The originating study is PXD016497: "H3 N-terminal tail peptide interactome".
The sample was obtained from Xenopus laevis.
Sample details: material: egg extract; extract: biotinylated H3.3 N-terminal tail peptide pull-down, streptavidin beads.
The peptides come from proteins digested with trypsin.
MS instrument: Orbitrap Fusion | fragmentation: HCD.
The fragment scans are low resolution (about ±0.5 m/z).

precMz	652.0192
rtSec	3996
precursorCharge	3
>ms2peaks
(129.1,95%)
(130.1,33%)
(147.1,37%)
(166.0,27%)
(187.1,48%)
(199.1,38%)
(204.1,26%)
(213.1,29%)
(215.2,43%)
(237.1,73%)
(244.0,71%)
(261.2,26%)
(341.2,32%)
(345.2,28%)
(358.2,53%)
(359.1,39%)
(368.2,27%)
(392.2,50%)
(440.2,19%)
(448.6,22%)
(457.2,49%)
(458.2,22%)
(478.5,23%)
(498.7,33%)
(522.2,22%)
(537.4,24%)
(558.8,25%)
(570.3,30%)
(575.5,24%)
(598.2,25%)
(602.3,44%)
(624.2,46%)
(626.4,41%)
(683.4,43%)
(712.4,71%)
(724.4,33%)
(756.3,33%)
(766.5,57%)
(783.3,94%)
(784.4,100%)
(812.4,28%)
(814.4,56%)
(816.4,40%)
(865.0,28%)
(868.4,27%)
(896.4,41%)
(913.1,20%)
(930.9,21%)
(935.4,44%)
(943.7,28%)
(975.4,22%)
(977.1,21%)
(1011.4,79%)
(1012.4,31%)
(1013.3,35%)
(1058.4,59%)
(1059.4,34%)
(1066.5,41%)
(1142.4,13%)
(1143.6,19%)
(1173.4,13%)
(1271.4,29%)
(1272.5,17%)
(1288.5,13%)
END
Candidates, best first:
1. RLQEANAIDMEIIVNPK, probability 99%
Mods: none
Elemental formula: C84H144N24O27S
Precursor error: +0.2 ppm
Share of listed intensity explained: 40%
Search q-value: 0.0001
Order not fixed by the main ion series: R1-A5
Ion assignments: 129.1 = a1, 147.1 = y1, 244.0 = y2, 358.2 = y3, 392.2 = b7^2, 448.6 = b8^2, 457.2 = y4, 570.3 = y5, 598.2 = b5, 683.4 = y6, 712.4 = b6, 783.3 = b7, 812.4 = y7, 896.4 = b8, 1011.4 = b9, 1012.4 = b9 isotope, 1058.4 = y9, 1059.4 = y9 isotope, 1142.4 = b10, 1271.4 = b11, 1272.5 = b11 isotope